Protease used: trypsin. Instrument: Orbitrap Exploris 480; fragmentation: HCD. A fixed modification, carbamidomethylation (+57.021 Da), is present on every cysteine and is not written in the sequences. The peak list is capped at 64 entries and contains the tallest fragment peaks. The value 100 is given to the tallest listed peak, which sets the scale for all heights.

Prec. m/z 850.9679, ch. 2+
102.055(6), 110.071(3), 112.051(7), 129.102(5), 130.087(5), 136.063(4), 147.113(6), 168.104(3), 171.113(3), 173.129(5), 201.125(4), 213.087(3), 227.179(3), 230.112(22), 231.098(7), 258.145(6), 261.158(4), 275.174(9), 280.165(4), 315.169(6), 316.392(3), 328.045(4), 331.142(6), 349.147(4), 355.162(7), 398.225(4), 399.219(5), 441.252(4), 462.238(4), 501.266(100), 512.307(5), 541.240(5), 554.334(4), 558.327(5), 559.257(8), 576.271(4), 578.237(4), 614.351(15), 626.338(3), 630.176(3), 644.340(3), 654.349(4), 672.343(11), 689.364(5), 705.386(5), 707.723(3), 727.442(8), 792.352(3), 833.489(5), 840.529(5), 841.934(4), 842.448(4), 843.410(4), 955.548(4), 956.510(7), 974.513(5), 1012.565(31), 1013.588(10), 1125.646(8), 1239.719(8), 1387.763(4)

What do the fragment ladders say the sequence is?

The 2+ precursor ion, m/z 850.9679, has neutral mass 1699.921 Da.

The y series is read from the C-terminus and starts from water plus a proton (19.018):
y1 147.113: +128.095 = K
y2 275.174: +128.061 = Q
y4 501.266: +226.092 = maybe E + P; order not shown
y5 614.351: +113.085 = L/I
y6 727.442: +113.091 = L/I
y7 840.529: +113.087 = L/I
y8 955.548: +115.019 = D
y9 1012.565: +57.017 = G
y10 1125.646: +113.081 = L/I
Spacing between the final y ion and MH+: 575.28 = residues not identified by this step

Here is the b series, read from the N-terminus and starting from a proton (1.007):
b ion 315.169: +314.162 = maybe K + W; order not shown
b ion 462.238: +147.069 = F
b ion 576.271: +114.033 = N
b ion 689.364: +113.093 = L/I
b ion 974.513: +285.149 = maybe E + R, or V + W; order not shown

Putting the steps together: <314.162>FNLGDLLL<226.092>QK. This is not a full sequence. Read L as L or I.

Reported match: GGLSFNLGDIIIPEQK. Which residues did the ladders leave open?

GGLS weighs 314.159, for the gap of 314.162.
PE weighs 226.095, for the gap of 226.092.
Calculated mass 1699.914 Da; observed 1699.921 Da.

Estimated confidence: very high
Peak labels: 102.055 imm. E, 129.102 y1-H2O, 130.087 y1-NH3, 147.113 y1, 171.113 int(GL), 173.129 int(LS-CO), 201.125 int(LS), 258.145 y2-NH3, 275.174 y2, 315.169 b4, 355.162 int(PEQ), 462.238 b5, 501.266 y4, 554.334 y10-H2O^2+, 559.257 b6-NH3, 576.271 b6, 614.351 y5, 672.343 b7-NH3, 689.364 b7, 727.442 y6, 840.529 y7, 842.448 precursor-NH3^2+, 843.410 b9-H2O, 955.548 y8, 974.513 b10, 1012.565 y9, 1125.646 y10, 1239.719 y11